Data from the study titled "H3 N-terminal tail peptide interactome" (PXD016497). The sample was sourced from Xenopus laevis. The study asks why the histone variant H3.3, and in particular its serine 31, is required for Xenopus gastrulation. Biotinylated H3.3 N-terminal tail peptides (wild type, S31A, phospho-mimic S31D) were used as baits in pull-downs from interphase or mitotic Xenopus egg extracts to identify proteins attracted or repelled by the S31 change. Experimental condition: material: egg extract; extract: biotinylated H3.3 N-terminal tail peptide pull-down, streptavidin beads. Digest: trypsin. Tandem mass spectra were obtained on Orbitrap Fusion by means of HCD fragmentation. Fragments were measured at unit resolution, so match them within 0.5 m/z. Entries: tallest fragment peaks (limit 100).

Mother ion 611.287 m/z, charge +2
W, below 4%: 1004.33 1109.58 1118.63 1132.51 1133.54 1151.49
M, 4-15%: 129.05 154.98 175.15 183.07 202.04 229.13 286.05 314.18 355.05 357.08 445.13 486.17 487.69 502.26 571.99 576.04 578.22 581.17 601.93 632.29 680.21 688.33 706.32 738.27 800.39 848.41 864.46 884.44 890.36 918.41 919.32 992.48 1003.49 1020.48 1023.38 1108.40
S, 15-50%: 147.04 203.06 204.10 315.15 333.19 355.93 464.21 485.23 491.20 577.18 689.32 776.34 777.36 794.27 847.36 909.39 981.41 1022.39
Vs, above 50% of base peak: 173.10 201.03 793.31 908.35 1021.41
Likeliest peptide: AELDSELMEGK, 0.99
Modifications: none; Monoisotopic mass: 1220.5595 Da; Share of listed intensity explained: 62%; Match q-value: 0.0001; Measured neutral mass: 1220.559 Da; Order not fixed by the main ion series: A1-E2
Ions assigned: y1-18 (129.05); y1 (147.04); a2 (173.10); b2-18 (183.07); b2 (201.03); y2 (204.10); a3 (286.05); b3 (314.18); y3-18 (315.15); y3 (333.19); y4 (464.21); y5 (577.18); y5+i (578.22); y6-18 (688.33); y6 (706.32); y7-17 (776.34); y7-17+i (777.36); y7 (793.31); y7+i (794.27); y8-18 (890.36); y8 (908.35); y8+i (909.39); y9-18 (1003.49); y9 (1021.41); y9+i (1022.39); y10-18 (1132.51)